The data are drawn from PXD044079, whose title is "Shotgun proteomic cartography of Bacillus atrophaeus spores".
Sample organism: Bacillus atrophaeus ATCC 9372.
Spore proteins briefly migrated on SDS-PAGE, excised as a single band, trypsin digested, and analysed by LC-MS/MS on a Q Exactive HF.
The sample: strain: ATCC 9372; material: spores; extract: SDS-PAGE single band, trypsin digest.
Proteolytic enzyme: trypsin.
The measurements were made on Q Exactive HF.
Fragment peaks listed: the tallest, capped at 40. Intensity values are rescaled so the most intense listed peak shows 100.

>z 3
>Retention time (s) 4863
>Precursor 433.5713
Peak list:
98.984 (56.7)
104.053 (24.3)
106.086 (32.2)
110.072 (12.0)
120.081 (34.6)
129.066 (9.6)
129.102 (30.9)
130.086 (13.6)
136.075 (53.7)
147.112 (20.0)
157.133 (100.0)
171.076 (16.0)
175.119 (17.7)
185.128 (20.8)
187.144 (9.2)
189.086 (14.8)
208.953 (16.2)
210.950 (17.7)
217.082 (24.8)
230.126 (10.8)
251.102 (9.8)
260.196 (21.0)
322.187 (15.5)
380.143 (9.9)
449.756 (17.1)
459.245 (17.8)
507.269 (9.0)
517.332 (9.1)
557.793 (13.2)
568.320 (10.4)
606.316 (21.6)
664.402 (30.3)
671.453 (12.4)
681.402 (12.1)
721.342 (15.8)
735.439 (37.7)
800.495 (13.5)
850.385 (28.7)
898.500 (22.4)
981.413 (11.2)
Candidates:
* ALTDYAFKELK, 99%
Molecular formula: C61H95N13O18 | Mass error: +0.2 ppm | Share of listed intensity explained: 55% | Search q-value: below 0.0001 | Protein match: Ribosomal-protein-serine N-acetyltransferase (BATR1942_00425, A0ABM5LT43) | Observed mass: 1297.692 Da
Annotated peaks: 120.081 = imm F; 129.102 = y1-H2O; 130.086 = y1-NH3; 136.075 = imm Y; 147.112 = y1; 157.133 = a2; 185.128 = b2; 189.086 = int(TD-CO); 217.082 = int(TD); 260.196 = y2; 380.143 = int(TDY); 449.756 = y7++; 507.269 = y8++; 517.332 = y4; 557.793 = y9++; 664.402 = y5; 735.439 = y6; 898.500 = y7